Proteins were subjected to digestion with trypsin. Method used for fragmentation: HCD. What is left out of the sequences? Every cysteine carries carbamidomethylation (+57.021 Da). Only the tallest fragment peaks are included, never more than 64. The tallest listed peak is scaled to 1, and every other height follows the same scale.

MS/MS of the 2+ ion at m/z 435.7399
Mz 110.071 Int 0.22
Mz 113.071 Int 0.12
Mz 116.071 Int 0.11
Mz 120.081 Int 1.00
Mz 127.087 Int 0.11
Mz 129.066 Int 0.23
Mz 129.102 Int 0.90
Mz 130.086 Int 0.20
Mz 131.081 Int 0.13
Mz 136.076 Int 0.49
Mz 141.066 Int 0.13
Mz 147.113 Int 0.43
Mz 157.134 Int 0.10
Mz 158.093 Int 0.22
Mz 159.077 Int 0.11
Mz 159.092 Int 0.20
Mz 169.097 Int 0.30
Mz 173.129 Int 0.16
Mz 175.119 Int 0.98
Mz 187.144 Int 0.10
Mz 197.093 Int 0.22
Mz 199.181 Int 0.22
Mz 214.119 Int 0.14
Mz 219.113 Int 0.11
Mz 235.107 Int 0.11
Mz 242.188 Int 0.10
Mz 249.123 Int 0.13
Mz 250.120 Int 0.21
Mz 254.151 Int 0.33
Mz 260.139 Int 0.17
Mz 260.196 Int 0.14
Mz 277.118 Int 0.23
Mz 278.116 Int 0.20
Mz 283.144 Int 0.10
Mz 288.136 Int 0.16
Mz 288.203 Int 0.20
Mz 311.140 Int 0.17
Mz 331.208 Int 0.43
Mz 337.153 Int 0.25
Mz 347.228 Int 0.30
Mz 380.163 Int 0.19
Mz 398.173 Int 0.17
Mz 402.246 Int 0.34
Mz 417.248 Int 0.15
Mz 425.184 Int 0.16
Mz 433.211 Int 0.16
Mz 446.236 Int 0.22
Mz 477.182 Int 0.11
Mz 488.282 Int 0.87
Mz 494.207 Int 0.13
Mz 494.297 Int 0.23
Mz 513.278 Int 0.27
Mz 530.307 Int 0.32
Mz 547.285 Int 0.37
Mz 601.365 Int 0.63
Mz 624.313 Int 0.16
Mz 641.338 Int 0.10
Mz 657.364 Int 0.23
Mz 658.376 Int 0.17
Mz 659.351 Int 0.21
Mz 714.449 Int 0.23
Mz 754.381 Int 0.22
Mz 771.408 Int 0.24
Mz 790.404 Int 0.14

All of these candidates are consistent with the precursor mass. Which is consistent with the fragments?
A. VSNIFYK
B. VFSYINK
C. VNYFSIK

VNYFSIK, candidate C. Matches (b and y ions) = 2 for A, 2 for B and 7 for C.

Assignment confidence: almost certain
Fragment annotation: imm. F (120.081); y1-H2O (129.102); y1-NH3 (130.086); imm. Y (136.076); y1 (147.113); b2-NH3 (197.093); b2 (214.119); y2-H2O (242.188); y2 (260.196); y3 (347.228); YFS-H2O internal (380.163); YFS internal (398.173); NYF internal (425.184); y4 (494.297); y5 (657.364); y6-NH3 (754.381); y6 (771.408)